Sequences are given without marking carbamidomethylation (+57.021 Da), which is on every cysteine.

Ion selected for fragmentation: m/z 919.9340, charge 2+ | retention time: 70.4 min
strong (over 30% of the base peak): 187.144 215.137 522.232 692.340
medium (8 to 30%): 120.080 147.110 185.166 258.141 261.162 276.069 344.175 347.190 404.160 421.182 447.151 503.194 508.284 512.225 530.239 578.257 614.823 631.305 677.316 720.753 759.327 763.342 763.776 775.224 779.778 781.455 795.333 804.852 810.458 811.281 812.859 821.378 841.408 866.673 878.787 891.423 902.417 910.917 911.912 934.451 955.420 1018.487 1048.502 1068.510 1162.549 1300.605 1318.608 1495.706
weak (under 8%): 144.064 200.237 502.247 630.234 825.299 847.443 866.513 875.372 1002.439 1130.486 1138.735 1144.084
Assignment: TLEDAFNNLEGITCNK
Confidence: 99%
Competing matches: none close
Modifications: only the fixed ones | Elemental formula: C77H123N21O29S | Error: +1.0 ppm | Explained intensity: 54% | Bond coverage: 11 of 15 | Source protein: alanine transaminase (L484_017993, W9RA79) | Location: 432-447 | Neutral mass: 1837.853 Da | Order not fixed by the main ion series: T1-L2, D4-A5, G11-I12, C14-N15
Peak annotations: 120.08 = immonium F | 147.11 = y1 | 187.14 = a2 | 215.14 = b2 | 344.18 = b3 | 404.16 = y3-NH3 | 421.18 = y3 | 502.25 = a5 | 512.23 = b5-H2O | 522.23 = y4 | 530.24 = b5 | 677.32 = b6 | 692.34 = y6 | 812.86 = y14²⁺ | 821.38 = y7 | 910.92 = precursor-H2O²⁺ | 934.45 = y8 | 1018.49 = b9 | 1048.50 = y9 | 1130.49 = b10-NH3 | 1162.55 = y10 | 1300.61 = b12-NH3 | 1495.71 = y13

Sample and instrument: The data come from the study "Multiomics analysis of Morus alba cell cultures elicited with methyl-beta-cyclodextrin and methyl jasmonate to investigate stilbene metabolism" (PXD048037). Organism(s): Morus alba. Sample details: material: suspension culture cells; extract: total protein, phenol extraction, tryptic digest; time: 24 h. Protein cleavage by trypsin. Acquisition details: instrument 6550 iFunnel Q-TOF LC/MS, fragmentation CID.